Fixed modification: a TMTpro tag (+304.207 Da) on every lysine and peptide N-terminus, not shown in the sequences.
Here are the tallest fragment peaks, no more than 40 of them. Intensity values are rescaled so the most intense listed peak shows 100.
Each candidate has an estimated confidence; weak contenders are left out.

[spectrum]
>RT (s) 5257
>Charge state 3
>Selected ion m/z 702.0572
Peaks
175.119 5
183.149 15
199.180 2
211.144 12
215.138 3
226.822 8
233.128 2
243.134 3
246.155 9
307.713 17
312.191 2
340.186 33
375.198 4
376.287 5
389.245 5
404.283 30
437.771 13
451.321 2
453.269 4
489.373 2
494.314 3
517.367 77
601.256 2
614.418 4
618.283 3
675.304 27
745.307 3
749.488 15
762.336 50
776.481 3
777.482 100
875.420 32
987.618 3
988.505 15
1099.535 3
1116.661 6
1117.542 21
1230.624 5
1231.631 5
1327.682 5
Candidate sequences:
1. VIPYPIEIISGNEEAR, secure
Modifications: only the fixed ones | Calculated monoisotopic mass: 2103.1537 Da | Precursor error: -1.8 ppm | Matched intensity: 90% | Backbone bonds with an ion: 14 of 15 | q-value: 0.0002 | Residues the ladder does not order: N12-E13
Ion assignments: [(175.119, "y1"), (183.149, "int(IP-CO)"), (211.144, "int(IP)"), (215.138, "int(IE-CO)"), (243.134, "int(IE)"), (246.155, "y2"), (340.186, "int(PIE)"), (375.198, "y3"), (376.287, "a1"), (404.283, "b1"), (453.269, "int(PIEI)"), (489.373, "a2"), (517.367, "b2"), (601.256, "y5-NH3"), (614.418, "b3"), (618.283, "y5"), (675.304, "y6"), (745.307, "y7-NH3"), (749.488, "a4"), (762.336, "y7"), (777.482, "b4"), (875.420, "y8"), (987.618, "b6"), (988.505, "y9"), (1099.535, "y10-H2O"), (1116.661, "b7"), (1117.542, "y10"), (1230.624, "y11"), (1231.631, "y11 isotope"), (1327.682, "y12")]

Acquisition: Digestion of the proteins employed trypsin. The instrument used was Orbitrap Fusion Lumos.